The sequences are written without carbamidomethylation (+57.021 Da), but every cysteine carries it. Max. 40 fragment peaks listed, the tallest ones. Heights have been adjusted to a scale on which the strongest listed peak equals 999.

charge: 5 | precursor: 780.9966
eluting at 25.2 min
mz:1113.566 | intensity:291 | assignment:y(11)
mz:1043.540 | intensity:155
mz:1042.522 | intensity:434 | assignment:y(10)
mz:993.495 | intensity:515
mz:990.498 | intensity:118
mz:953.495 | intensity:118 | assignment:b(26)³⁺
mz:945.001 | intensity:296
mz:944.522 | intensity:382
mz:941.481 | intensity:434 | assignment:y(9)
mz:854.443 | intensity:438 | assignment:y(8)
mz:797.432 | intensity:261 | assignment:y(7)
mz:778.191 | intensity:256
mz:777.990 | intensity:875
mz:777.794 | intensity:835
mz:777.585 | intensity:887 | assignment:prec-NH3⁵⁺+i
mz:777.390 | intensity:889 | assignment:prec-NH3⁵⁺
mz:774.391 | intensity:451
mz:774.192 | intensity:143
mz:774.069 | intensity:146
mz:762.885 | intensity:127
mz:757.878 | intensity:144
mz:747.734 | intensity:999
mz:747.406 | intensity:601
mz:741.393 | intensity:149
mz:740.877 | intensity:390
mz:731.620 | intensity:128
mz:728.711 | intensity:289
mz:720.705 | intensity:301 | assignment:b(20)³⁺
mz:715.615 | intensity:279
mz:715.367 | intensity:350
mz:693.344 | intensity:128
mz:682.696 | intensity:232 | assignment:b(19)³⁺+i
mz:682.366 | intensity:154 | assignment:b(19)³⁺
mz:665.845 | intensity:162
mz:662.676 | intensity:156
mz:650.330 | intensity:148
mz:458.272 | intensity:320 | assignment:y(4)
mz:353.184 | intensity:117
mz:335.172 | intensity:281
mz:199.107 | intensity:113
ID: YRSRGPPRPRPAPAVGEAEDKENQQATSGPNQPSVR via the M+1 peak (prob. 0.60)
Neutral mass: 3899.947 Da (M+1 peak)

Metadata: The sample under study is from Homo sapiens. Sample conditions: material: cell lysate; method: SILAC, Q Exactive; silac pair: MCF-10A vs MCF-7. Protein digestion was performed with trypsin. Fragment ions were generated by HCD.